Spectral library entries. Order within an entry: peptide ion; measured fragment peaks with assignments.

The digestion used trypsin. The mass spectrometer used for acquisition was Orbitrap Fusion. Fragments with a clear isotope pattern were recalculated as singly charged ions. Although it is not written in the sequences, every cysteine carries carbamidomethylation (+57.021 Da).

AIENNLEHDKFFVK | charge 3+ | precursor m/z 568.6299
(101.071 0.013), (101.788 0.011), (102.055 0.056) = imm. E, (110.072 0.057) = imm. H, (115.022 0.017), (120.081 0.176) = imm. F, (129.102 0.209) = y1-H2O, (130.066 0.028), (130.086 0.127) = y1-NH3, (136.076 0.052)
(143.119 0.013), (144.047 0.016), (147.113 0.200) = y1, (157.133 1.000) = a2, (159.076 0.070), (159.090 0.018), (160.043 0.048), (169.062 0.013), (171.111 0.012), (173.129 0.020)
(175.119 0.043), (176.020 0.091), (178.016 0.019), (178.053 0.156), (180.049 0.018), (185.128 0.210) = b2, (185.941 0.014), (187.071 0.029), (194.031 0.045), (201.123 0.031)
(210.026 0.092), (212.021 0.020), (215.140 0.036) = int IE-CO, (220.422 0.061), (226.082 0.044) = int EN-H2O, (229.094 0.024) = int NN, (235.107 0.047), (243.133 0.020) = int IE, (244.092 0.052) = int EN, (246.180 0.122) = y2
(247.013 0.014), (252.035 0.021), (262.057 0.046), (263.103 0.018), (318.945 0.014), (329.190 0.031), (340.125 0.062) = int ENN-H2O, (342.175 0.037) = int NNL, (358.138 0.049) = int ENN, (393.253 0.033) = y3
(456.255 0.014), (476.258 0.034), (540.319 0.025) = y4, (541.343 0.064), (623.322 0.030), (668.415 0.018) = y5, (687.334 0.025) = y11-NH3 2+, (695.864 0.038) = y11 2+, (760.377 0.128) = y12 2+, (783.437 0.026) = y6
(791.414 0.029), (852.355 0.016), (920.494 0.084) = y7, (1049.545 0.043) = y8, (1050.531 0.015), (1228.581 0.015), (1501.735 0.114) = y12-H2O, (1520.765 0.104)
Confidence: 99%

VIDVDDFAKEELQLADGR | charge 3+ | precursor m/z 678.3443
(101.071 0.023) = imm. Q, (110.072 0.035), (120.081 0.108) = imm. F, (129.102 0.168), (136.075 0.069), (160.044 0.025), (168.084 0.017), (175.119 0.052) = y1, (178.053 0.041), (183.384 0.019)
(185.165 1.000) = a2, (187.072 0.063) = int AD, (187.107 0.098) = int DV-CO, (192.015 0.036), (200.139 0.050) = int AK, (208.976 0.023), (210.025 0.047), (213.160 0.204) = b2, (213.196 0.038), (215.102 0.052) = int DV
(230.115 0.030), (232.117 0.016), (232.141 0.409) = y2, (242.151 0.041) = int LQ, (256.092 0.045), (274.103 0.035), (300.156 0.023) = int LAD, (302.413 0.069), (326.981 0.022), (328.187 0.172) = b3
(330.132 0.046), (347.168 0.061) = y3, (378.130 0.047) = int DDF, (418.203 0.151) = y4, (445.156 0.085) = int DVDD, (531.294 0.130) = y5, (564.224 0.019), (579.808 0.039) = y10 2+, (642.330 0.022) = y6-NH3, (659.342 0.098) = y6
(737.554 0.022), (772.425 0.068) = y7, (802.440 0.036), (842.968 0.023), (853.422 0.035) = y15 2+, (901.464 0.083) = y8, (902.445 0.038), (967.464 0.030) = y17 2+, (968.465 0.096), (1030.507 0.193) = y9
(1058.536 0.026), (1158.591 0.156) = y10, (1229.634 0.067) = y11, (1606.755 0.097) = y14, (1820.863 0.381) = y16
Confidence: 99%

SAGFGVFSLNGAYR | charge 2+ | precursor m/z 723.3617
(101.071 0.132), (110.071 0.140), (112.076 0.089), (120.081 1.000) = imm. F, (129.102 0.180), (130.065 0.145), (131.081 0.106) = a2, (132.081 0.045), (136.076 0.829) = imm. Y, (144.076 0.065)
(147.076 0.049), (147.112 0.109), (157.061 0.052), (157.096 0.045), (158.092 0.079) = y1-NH3, (159.077 0.131) = b2, (159.091 0.586), (160.042 0.065), (171.150 0.048), (172.071 0.184)
(173.128 0.185), (175.119 0.164) = y1, (177.102 0.106), (178.053 0.198), (185.165 0.892), (187.108 0.039), (192.013 0.125), (199.180 0.051), (200.139 0.065), (201.123 0.125)
(202.083 0.073), (205.099 0.046), (209.500 0.039), (210.025 0.197), (213.160 0.237), (215.138 0.048), (216.098 0.277) = b3, (220.095 0.045), (226.118 0.041), (228.134 0.067)
(232.778 0.038), (233.129 0.372), (261.121 0.230), (278.150 0.043), (279.134 0.076), (292.132 0.045), (293.547 0.040), (302.114 0.059), (302.377 0.046), (315.166 0.043) = int SLN
(319.140 0.406), (335.166 0.042), (389.181 0.368), (402.180 0.091) = b5-H2O, (419.224 0.047), (488.248 0.047), (490.260 0.152), (555.771 0.085), (580.285 0.041) = y5, (693.369 0.110) = y6
(718.372 0.124), (780.397 0.191) = y7, (817.439 0.094), (912.863 0.044), (927.468 0.577) = y8, (951.432 0.052), (980.498 0.099), (1013.461 0.068), (1083.547 0.253), (1110.535 0.111)
(1127.569 0.128)
Confidence: 99%

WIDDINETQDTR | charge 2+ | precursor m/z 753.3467
(102.055 0.028) = imm. E, (110.072 0.043), (120.081 0.056), (129.103 0.029), (130.066 0.124), (132.081 0.059), (133.061 0.318), (136.076 0.020), (141.103 0.040), (143.118 0.104)
(155.118 0.024), (159.078 0.038), (159.092 0.434) = imm. W, (160.043 0.030), (169.097 0.019), (170.060 0.075), (171.113 0.059), (171.149 0.028), (174.088 0.028), (175.119 0.108) = y1
(178.053 0.111), (187.071 0.074), (187.087 0.062), (198.130 0.026), (199.181 0.045), (200.143 0.149), (201.125 0.020), (202.082 0.043), (210.025 0.152), (212.021 0.042)
(216.099 0.026) = int NE-CO, (220.959 0.036), (220.981 0.019), (227.104 0.049), (227.156 0.075), (240.135 0.052), (244.094 0.020) = int NE, (246.145 0.127), (255.149 0.366), (258.146 0.048)
(272.176 1.000) = a2, (276.168 0.447) = y2, (283.145 0.050), (285.133 0.022), (286.140 0.128), (300.171 0.129) = b2, (309.181 0.038), (344.145 0.079) = int IDD, (349.032 0.019), (357.176 0.020) = int INE
(380.161 0.038), (391.194 0.022) = y3, (398.172 0.117), (470.272 0.153), (485.202 0.070), (492.177 0.021), (513.198 0.072), (519.257 0.022) = y4, (530.227 0.090) = b4, (562.211 0.046)
(564.679 0.030), (586.237 0.022), (595.287 0.040), (598.292 0.019), (599.312 0.053), (603.323 0.107), (605.266 0.035), (620.302 0.177) = y5, (630.260 0.053), (635.272 0.068)
(649.255 0.066), (661.249 0.049), (674.349 0.039), (679.266 0.133), (694.051 0.051), (714.336 0.020), (726.339 0.018), (749.346 0.115) = y6, (837.415 0.044), (846.365 0.021) = y7-NH3
(861.406 0.025), (863.389 0.438) = y7, (962.464 0.035), (963.476 0.035), (976.470 0.158) = y8, (1049.483 0.114), (1063.518 0.036), (1091.489 0.095) = y9, (1092.511 0.038), (1120.520 0.113)
(1127.358 0.106), (1129.345 0.035), (1146.354 0.053), (1189.536 0.086), (1206.525 0.712) = y10, (1219.576 0.024), (1241.425 0.070), (1258.474 0.037), (1259.452 0.144), (1319.601 0.091) = y11
Confidence: 99%

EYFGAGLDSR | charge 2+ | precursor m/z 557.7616
(101.071 0.135), (102.253 0.045), (109.710 0.044), (110.071 0.050), (120.081 1.000) = imm. F, (129.102 0.150), (136.076 0.312) = imm. Y, (136.086 0.030), (147.112 0.053), (160.043 0.092)
(175.119 0.113) = y1, (178.053 0.182), (204.949 0.200), (210.025 0.112), (221.252 0.057), (221.275 0.155), (246.941 0.197), (247.108 0.164), (262.151 0.314) = y2, (263.945 0.073)
(265.120 0.433) = a2, (277.121 0.050), (278.918 0.054), (279.529 0.058), (302.421 0.055), (338.933 0.089), (354.063 0.074), (422.168 0.062) = b3-H2O, (490.264 0.056) = y4, (507.927 0.064)
(547.286 0.172) = y5, (584.716 0.049), (618.320 0.157) = y6, (675.336 0.324) = y7, (690.105 0.053), (822.405 0.318) = y8
Confidence: 99%

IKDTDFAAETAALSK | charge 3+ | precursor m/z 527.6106
(102.055 0.107) = imm. E, (110.072 0.088), (115.051 0.026), (118.540 0.025), (120.081 0.583) = imm. F, (122.141 0.028), (129.066 0.079), (129.102 1.000) = y1-H2O, (130.086 0.135) = y1-NH3, (133.060 0.045)
(136.076 0.332), (143.081 0.110), (147.113 0.284) = y1, (159.091 0.109), (166.647 0.047), (171.076 0.071), (173.092 0.067), (178.051 0.029), (185.092 0.062), (185.129 0.030)
(187.144 0.052), (188.104 0.204), (201.087 0.069), (210.025 0.105), (212.102 0.031), (213.087 0.062), (216.097 0.082), (219.114 0.037), (221.726 0.034), (221.749 0.067)
(232.007 0.160), (234.144 0.112) = y2, (237.126 0.046), (242.187 0.084) = b2, (244.129 0.053) = int TAA, (246.180 0.081), (258.022 0.060), (280.184 0.029), (294.181 0.054), (301.126 0.064)
(332.115 0.038), (334.140 0.027) = int DFA, (347.228 0.073) = y3, (378.049 0.092), (407.021 0.114), (418.265 0.080) = y4, (432.170 0.089), (432.264 0.061), (467.039 0.386), (479.171 0.032)
(489.302 0.045) = y5, (509.983 0.069), (546.307 0.078), (573.285 0.037) = b5, (590.350 0.162) = y6, (607.262 0.031), (644.325 0.059), (677.339 0.269), (699.285 0.055), (700.285 0.075)
(701.395 0.036), (719.392 0.086) = y7, (720.362 0.035) = b6, (735.390 0.040), (790.430 0.111) = y8, (791.420 0.092), (840.412 0.284)
Confidence: 99%